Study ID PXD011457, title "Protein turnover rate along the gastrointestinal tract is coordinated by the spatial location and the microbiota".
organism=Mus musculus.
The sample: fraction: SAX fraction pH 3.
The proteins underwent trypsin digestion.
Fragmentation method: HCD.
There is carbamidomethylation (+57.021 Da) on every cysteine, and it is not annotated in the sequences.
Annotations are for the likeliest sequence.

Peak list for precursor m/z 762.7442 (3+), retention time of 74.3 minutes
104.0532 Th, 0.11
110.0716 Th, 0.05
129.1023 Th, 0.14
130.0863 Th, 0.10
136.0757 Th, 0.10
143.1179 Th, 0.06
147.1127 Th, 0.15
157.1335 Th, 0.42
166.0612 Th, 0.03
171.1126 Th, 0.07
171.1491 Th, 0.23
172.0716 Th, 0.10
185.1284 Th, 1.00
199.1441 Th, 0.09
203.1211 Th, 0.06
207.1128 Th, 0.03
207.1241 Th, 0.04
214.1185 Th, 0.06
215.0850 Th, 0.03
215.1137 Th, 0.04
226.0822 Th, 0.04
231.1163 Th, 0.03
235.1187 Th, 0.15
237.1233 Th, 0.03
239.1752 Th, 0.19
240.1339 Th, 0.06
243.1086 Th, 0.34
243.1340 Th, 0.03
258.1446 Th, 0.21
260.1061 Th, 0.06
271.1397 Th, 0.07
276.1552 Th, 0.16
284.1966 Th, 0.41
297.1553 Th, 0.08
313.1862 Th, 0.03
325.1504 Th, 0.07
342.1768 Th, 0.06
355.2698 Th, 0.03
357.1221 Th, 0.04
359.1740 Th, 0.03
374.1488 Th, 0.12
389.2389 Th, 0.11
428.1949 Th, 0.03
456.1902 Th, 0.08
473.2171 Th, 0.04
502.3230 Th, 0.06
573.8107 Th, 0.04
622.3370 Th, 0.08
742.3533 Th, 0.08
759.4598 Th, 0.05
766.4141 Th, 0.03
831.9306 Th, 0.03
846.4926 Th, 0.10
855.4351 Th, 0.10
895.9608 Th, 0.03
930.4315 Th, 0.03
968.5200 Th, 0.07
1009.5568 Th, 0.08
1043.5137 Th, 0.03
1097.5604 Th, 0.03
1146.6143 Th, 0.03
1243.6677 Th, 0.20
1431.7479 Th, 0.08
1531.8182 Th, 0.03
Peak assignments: 104.05: imm(M), 110.07: imm(H), 129.10: y1-H2O, 130.09: y1-NH3, 136.08: imm(Y), 143.12: internal AV-CO, 147.11: y1, 157.13: a2, 171.11: internal AV, 171.15: internal VV-CO, 172.07: internal NG, 185.13: b2, 199.14: internal VV, 203.12: internal MV-CO, 207.12: internal PH-CO, 214.12: internal VN, 231.12: internal MV, 235.12: internal PH, 243.11: internal NGA, 243.13: internal IE, 258.14: y2-H2O, 260.11: internal GAM, 271.14: internal VNG, 276.16: y2, 284.20: b3, 313.19: internal VVN, 342.18: internal VNGA, 359.17: internal GAMV, 374.15: internal NGAM, 389.24: y3, 502.32: y4, 573.81: y10²⁺, 622.34: y11²⁺, 759.46: y7, 846.49: y8, 1009.56: y9, 1146.61: y10, 1243.67: y11, 1431.75: y13
Peptide candidates:
  LAVVNGAMVSTPHYSSGLLIEK [99%]
Chemical formula: C102H168N26O31S
Precursor error: +0.8 ppm
Precursor neutral mass: 2285.211 Da